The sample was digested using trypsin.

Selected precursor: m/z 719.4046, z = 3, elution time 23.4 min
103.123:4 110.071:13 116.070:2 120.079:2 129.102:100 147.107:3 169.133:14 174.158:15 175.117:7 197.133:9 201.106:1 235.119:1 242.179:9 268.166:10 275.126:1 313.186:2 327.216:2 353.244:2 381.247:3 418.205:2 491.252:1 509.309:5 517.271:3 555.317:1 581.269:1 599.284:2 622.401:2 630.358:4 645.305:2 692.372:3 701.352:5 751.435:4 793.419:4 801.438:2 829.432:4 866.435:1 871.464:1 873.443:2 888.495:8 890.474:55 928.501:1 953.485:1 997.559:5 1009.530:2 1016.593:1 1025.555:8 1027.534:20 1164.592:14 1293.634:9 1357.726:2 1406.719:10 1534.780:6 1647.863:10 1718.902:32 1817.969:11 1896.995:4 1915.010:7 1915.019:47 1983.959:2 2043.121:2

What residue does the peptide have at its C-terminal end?
Arginine, R.

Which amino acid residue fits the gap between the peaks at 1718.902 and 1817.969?
Between the peaks lies a gap of 99.067, matching valine (V), for which the residue mass is 99.068.

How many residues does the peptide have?
18 amino acid residues.

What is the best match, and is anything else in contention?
{"IKPVALQIEHHPYLVQDR": 0.99}

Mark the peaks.
890.47 y7; 1915.02 y16; 1718.90 y14; 1027.53 y8; 1164.59 y9; 110.07 Imm-H; 1817.97 y15; 1647.86 y13; 268.17 internal PVA; 1406.72 y11; 1293.63 y10; 175.12 y1; 1534.78 y12; 509.31 internal PVALQ; 1897.00 y16-H2O; 793.42 y6; 630.36 y5; 381.25 internal PVAL; 517.27 y4; 313.19 internal ALQ; 418.21 y3; 2043.12 y17; 1009.53 y8-H2O; 873.44 y7-NH3; 275.13 internal HH; 235.12 internal HP

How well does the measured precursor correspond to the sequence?
Against the calculated m/z of 719.4040, the error is +0.8 ppm.